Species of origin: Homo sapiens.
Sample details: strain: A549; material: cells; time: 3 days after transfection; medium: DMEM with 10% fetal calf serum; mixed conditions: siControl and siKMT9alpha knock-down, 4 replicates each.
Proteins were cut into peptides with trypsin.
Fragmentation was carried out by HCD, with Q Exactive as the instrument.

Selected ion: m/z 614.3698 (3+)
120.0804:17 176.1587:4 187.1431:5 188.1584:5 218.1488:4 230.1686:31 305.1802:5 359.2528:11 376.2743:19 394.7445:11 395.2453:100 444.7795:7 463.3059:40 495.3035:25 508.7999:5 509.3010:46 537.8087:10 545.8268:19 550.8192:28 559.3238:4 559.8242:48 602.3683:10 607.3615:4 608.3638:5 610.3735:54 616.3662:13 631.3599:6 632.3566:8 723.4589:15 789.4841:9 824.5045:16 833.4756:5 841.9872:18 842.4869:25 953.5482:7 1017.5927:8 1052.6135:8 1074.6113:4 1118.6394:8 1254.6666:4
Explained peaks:
m/z 395.2453: b3(2+)
m/z 610.3735: y3
m/z 559.8242: b6(2+)
m/z 509.3010: b5(2+)
m/z 463.3059: y2
m/z 230.1686: tag ion
m/z 550.8192: b6-18(2+)
m/z 376.2743: y1
m/z 120.0804: imm F
m/z 824.5045: y5
m/z 723.4589: y4
m/z 616.3662: b7(2+)
m/z 789.4841: b3
m/z 1118.6394: b6
m/z 1052.6135: y7
m/z 1017.5927: b5
m/z 444.7795: b4(2+)
m/z 953.5482: y6
m/z 608.3638: prec-18(3+)
m/z 1254.6666: y9
m/z 607.3615: b7-18(2+)
Putative IDs: {"(tmt)-K(tmt)SDVETIFSK(tmt)": "99%"}
Calculated mass: 1840.0914 Da | Mass error: -2.1 ppm | Bonds covered: 8 of 9 | Source protein: RNA-binding protein Raly (RALY, Q9UKM9) | Location: 35-44 | Measured neutral mass: 1840.088 Da | Order taken from the database: S2-D3